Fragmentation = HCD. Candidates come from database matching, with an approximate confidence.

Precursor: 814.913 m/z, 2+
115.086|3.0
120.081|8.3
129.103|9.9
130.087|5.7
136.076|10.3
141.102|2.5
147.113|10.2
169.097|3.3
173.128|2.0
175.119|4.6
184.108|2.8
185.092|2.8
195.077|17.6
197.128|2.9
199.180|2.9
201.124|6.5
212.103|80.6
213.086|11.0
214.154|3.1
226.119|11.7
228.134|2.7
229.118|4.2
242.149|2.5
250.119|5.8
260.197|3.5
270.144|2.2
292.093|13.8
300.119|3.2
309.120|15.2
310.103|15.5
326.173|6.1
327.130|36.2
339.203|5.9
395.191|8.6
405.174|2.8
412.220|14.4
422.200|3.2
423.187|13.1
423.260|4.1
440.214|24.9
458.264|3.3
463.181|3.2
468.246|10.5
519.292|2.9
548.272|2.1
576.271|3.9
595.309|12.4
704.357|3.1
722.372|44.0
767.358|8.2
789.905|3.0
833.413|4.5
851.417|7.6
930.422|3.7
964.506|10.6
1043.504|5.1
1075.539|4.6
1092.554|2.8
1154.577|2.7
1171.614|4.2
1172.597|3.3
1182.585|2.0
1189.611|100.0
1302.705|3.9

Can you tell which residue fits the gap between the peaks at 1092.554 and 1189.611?
The two peaks differ by 97.057; this matches proline (P), residue mass 97.053.

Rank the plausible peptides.
1) NPDIPQLEPSDYLK, 0.99

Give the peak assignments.
129.103 -> y1-H2O; 130.087 -> y1-NH3; 136.076 -> immonium Y; 147.113 -> y1; 184.108 -> a2; 185.092 -> internal PS; 195.077 -> b2-NH3; 201.124 -> internal DI-CO; 212.103 -> b2; 213.086 -> internal PD; 214.154 -> internal QL-CO; 226.119 -> internal PQ; 229.118 -> internal DI; 242.149 -> internal QL; 260.197 -> y2; 300.119 -> internal PSD; 309.120 -> b3-H2O; 310.103 -> b3-NH3; 326.173 -> internal PDI; 327.130 -> b3; 339.203 -> internal IPQ; 412.220 -> a4; 422.200 -> b4-H2O; 423.187 -> b4-NH3; 423.260 -> y3; 440.214 -> b4; 463.181 -> internal PSDY; 468.246 -> internal PQLE; 576.271 -> internal PSDYL; 595.309 -> y10^2; 704.357 -> y6-H2O; 722.372 -> y6; 851.417 -> y7; 964.506 -> y8; 1075.539 -> y9-NH3; 1092.554 -> y9; 1189.611 -> y10; 1302.705 -> y11

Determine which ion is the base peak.
It is y10 at m/z 1189.611: the last 10 residues (PQLEPSDYLK), charge 1+.

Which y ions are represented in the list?
y1, y2, y3, y6, y7, y8, y9, y10 and y11.

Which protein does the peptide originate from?
Peroxisomal bifunctional enzyme (EHHADH, Q08426), residues 686 to 699.

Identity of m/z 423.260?
The peak at m/z 423.260 comes from y3, that is, the last 3 residues (YLK), charge 1+.